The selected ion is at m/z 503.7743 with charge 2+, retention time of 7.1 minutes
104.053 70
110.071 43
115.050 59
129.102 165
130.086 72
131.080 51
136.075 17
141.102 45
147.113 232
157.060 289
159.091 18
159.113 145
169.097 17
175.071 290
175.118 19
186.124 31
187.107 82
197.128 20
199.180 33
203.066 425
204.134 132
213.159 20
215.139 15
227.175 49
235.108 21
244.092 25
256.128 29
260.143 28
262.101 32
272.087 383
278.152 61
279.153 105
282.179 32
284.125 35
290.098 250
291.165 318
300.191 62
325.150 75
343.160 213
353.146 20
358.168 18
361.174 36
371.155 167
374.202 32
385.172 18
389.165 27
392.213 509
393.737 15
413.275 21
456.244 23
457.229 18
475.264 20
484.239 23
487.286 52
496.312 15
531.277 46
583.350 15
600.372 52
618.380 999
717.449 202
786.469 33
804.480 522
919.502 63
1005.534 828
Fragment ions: 129.102 (y1-H2O); 130.086 (y1-NH3); 147.113 (y1); 175.071 (a2); 186.124 (y2-H2O); 187.107 (y2-NH3); 197.128 (int LT-H2O); 199.180 (int LL-CO); 203.066 (b2); 204.134 (y2); 213.159 (int VL); 215.139 (int LT); 227.175 (int LL); 262.101 (a3); 272.087 (b3-H2O); 282.179 (int SVL-H2O); 290.098 (b3); 291.165 (y3); 300.191 (int SVL); 371.155 (b4-H2O); 374.202 (y4-H2O); 389.165 (b4); 392.213 (y4); 393.737 (y8-H2O 2+); 413.275 (int SVLL); 484.239 (b5-H2O); 487.286 (y5-H2O); 600.372 (y6-H2O); 618.380 (y6); 717.449 (y7); 786.469 (y8-H2O); 804.480 (y8); 919.502 (y9)
Peptide: SDSVLLTSGK
Chance of being right: 0.99
Modifications: none
Precursor error: -0.2 ppm
Matched intensity: 69%
Bonds covered: 8 of 9
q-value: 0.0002
Neutral mass: 1005.534 Da

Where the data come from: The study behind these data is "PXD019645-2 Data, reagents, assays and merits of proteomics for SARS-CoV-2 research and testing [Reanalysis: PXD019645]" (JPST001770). enzyme=trypsin. Data acquired on Orbitrap Fusion Lumos.